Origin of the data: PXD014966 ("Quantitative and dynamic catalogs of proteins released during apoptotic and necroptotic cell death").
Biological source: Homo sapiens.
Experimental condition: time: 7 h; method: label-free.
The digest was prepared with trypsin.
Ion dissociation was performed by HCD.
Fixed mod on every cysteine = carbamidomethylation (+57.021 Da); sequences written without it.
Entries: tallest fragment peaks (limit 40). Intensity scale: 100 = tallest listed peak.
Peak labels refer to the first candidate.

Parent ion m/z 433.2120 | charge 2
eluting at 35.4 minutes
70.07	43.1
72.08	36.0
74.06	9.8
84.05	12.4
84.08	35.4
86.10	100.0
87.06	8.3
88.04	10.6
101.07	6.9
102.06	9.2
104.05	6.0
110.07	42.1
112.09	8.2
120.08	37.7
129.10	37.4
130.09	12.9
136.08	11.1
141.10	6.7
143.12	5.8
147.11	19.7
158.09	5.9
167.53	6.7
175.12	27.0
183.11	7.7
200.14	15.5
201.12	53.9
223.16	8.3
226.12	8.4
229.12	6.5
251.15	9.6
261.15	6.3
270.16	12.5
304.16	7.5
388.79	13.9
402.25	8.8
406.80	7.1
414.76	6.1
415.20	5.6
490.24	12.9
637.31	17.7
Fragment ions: 175.12 (y1 +R) | 637.31 (y5) | 229.12 (b2 +DL) | 490.24 (b4 +FN) | 158.09 (y1-NH3) | 88.04 (a1) | 201.12 (a2) | 86.10 (imm L/I) | 87.06 (imm N) | 112.09 (imm R-NH3) | 120.08 (imm F)
Proposed sequence: DLFNNSR (favoured)